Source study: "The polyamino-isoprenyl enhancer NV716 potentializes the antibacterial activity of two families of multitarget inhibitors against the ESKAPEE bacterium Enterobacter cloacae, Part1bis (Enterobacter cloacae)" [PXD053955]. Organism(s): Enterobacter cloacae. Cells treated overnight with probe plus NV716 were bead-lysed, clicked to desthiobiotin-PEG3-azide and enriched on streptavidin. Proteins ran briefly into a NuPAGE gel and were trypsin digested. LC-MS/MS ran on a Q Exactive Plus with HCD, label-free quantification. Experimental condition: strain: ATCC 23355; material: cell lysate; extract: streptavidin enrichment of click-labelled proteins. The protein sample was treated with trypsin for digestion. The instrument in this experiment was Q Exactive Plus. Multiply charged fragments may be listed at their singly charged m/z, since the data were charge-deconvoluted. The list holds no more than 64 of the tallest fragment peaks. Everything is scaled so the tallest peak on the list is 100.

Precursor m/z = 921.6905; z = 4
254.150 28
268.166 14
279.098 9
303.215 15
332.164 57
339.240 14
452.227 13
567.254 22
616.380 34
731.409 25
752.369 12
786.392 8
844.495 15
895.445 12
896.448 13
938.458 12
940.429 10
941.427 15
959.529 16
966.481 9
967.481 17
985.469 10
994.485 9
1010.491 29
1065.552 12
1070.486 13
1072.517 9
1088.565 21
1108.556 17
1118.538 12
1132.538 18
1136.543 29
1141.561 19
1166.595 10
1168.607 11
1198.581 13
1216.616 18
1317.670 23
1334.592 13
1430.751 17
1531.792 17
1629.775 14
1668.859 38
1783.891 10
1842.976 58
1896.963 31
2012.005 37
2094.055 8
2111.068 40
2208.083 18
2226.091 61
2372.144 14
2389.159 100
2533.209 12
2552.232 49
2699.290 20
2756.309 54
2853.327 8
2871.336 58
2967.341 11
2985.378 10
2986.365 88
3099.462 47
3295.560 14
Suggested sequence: M[+15.9949]AIGPVIDN[+0.9840]GFYYDVDLDHTLTQEDIDALEKR (confidence 90%)
PTMs: oxidation on M1 and deamidation on N9
Error: -0.5 ppm
Neutral mass: 3682.733 Da
Annotated peaks: y20 = 2389.159; y25 = 2986.365; y19 = 2226.091; y24 = 2871.336; b3 = 332.164; y23 = 2756.309; y21 = 2552.232; y26 = 3099.462; y18 = 2111.068; y14 = 1668.859; y17 = 2012.005; y5 = 616.380; y16 = 1896.963; internal GPV = 254.150; y6 = 731.409; y11 = 1317.670; y9 = 1088.565; y22 = 2699.290; y10 = 1216.616; b11 = 1132.538; y19-H2O = 2208.083; y12 = 1430.751; y13 = 1531.792; y8 = 959.529; y7 = 844.495; y2 = 303.215; y28 = 3295.560; y20-NH3 = 2372.144; b3-CH4SO = 268.166; b10 = 985.469; y15 = 1783.891; internal YD = 279.098; y24-H2O = 2853.327; y18-NH3 = 2094.055